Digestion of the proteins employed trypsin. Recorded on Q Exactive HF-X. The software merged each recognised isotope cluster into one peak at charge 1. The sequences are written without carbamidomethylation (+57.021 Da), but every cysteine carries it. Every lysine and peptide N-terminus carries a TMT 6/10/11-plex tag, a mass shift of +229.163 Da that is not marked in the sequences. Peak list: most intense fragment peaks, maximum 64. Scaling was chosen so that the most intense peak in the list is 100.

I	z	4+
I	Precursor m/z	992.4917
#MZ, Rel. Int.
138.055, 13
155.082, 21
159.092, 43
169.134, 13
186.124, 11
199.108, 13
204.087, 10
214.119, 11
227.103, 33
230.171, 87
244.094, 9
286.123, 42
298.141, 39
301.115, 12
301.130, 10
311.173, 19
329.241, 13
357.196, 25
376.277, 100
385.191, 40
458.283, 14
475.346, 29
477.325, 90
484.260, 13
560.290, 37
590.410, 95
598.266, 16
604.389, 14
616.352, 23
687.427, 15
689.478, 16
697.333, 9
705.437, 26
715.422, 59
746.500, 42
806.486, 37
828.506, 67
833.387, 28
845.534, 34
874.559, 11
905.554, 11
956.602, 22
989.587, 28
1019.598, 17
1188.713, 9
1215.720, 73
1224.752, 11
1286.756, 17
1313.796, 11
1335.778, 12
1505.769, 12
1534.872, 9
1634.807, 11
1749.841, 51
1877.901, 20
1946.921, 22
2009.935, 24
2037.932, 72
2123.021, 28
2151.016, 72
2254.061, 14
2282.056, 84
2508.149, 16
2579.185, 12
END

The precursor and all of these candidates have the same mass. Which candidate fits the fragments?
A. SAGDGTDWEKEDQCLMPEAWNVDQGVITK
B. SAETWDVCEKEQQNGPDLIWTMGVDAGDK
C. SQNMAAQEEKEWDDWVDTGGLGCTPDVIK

The answer is A.

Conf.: 99%
Peaks accounted for: 159.092 [immonium W] | 186.124 [NV-CO internal] | 199.108 [PE-CO internal] | 214.119 [NV internal] | 227.103 [PE internal] | 230.171 [tag ion] | 244.094 [DQ internal] | 298.141 [PEA internal] | 301.115 [DQG internal] | 301.130 [WN internal] | 376.277 [y1] | 477.325 [y2] | 560.290 [b4] | 590.410 [y3] | 598.266 [PEAWN internal] | 616.352 [EKE internal] | 689.478 [y4] | 697.333 [PEAWNV internal] | 746.500 [y5] | 833.387 [b7] | 874.559 [y6] | 989.587 [y7] | 1505.769 [b10] | 1634.807 [b11] | 1749.841 [b12] | 1877.901 [b13] | 2009.935 [a14] | 2037.932 [b14] | 2123.021 [a15] | 2151.016 [b15] | 2254.061 [a16] | 2282.056 [b16] | 2508.149 [b18] | 2579.185 [b19]